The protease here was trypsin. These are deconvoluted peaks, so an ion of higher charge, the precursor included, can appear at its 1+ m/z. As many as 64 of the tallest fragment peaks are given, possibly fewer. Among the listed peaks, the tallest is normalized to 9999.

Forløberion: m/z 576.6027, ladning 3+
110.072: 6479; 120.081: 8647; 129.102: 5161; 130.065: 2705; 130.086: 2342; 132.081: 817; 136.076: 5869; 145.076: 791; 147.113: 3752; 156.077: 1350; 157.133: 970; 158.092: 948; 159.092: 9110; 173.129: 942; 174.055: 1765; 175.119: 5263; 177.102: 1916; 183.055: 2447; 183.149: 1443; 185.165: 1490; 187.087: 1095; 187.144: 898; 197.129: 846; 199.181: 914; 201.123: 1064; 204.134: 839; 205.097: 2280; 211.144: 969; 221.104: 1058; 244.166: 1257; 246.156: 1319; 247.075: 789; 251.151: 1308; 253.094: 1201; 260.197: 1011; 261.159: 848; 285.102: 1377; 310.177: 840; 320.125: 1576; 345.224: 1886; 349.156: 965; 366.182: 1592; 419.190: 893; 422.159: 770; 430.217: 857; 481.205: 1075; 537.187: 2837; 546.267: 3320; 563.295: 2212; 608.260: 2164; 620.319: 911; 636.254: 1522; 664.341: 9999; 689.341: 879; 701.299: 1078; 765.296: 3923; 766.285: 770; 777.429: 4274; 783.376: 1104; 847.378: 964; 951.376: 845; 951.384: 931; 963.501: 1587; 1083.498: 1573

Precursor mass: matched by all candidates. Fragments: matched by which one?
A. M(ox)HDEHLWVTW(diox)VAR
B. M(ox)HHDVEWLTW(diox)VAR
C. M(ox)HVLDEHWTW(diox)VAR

(B)

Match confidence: very likely, 85%
Peak labels: 110.072 -> immonium H, 158.092 -> y1-NH3+, 159.092 -> immonium W, 175.119 -> y1+, 221.104 -> b2-CH4SO+, 246.156 -> y2+, 253.094 -> internal-HD, 285.102 -> b2+, 320.125 -> internal-TW(diox), 345.224 -> y3+, 419.190 -> internal-TW(diox)V, 422.159 -> b3+, 481.205 -> internal-HDVE, 537.187 -> b4+, 546.267 -> y4-NH3+, 563.295 -> y4+, 608.260 -> a5+, 636.254 -> b5+, 664.341 -> y5+, 701.299 -> b6-CH4SO+, 765.296 -> b6+, 777.429 -> y6+, 951.376 -> b7+, 963.501 -> y7+